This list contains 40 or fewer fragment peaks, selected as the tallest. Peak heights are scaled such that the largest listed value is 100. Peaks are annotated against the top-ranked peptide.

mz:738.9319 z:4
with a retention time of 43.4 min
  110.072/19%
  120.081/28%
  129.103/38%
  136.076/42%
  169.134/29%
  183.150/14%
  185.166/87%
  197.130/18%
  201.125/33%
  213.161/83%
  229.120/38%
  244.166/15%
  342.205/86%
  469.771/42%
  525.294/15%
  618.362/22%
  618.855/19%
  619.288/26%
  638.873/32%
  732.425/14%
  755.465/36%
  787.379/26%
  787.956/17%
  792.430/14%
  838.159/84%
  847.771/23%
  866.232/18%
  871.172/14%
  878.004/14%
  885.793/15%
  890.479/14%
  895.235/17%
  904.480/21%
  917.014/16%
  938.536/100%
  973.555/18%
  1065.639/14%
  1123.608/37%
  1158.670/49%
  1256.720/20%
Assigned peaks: 938.536 y9; 469.771 y9²⁺; 1123.608 y11; 618.855 y12²⁺; 917.014 y18²⁺; 973.555 y19²⁺; 1065.639 y21²⁺; 1158.670 y23²⁺; 1256.720 y25²⁺; 838.159 y25³⁺; 871.172 y26³⁺; 213.161 b2; 342.205 b3; 129.103 y1-H2O; 525.294 y10-NH3²⁺; 185.166 a2; 169.134 internal VP-CO; 197.130 internal VP; 201.125 internal VE-CO; 229.120 internal VE
Leading candidate: IVEVPVGEALIGRVVNALGQPID(-h2o)GKGEIK
How sure: very weak, 25%
Runners-up: IVEVPVGEALIGRVVNALGQPIDGKGE(-h2o)IK (very weak, 15%)
Positional isomers that this scan does not fully resolve.

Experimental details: The sample analysed here came from Acididesulfobacillus acetoxydans. Experimental condition: strain: DSM 29876; material: cells; medium: anoxic basal medium with glycerol and yeast extract; time: mid-exponential phase; treatment: sulfate as electron acceptor (20 mM sulfate). Proteins were cut into peptides with trypsin. Measured on Orbitrap Exploris 480 (HCD).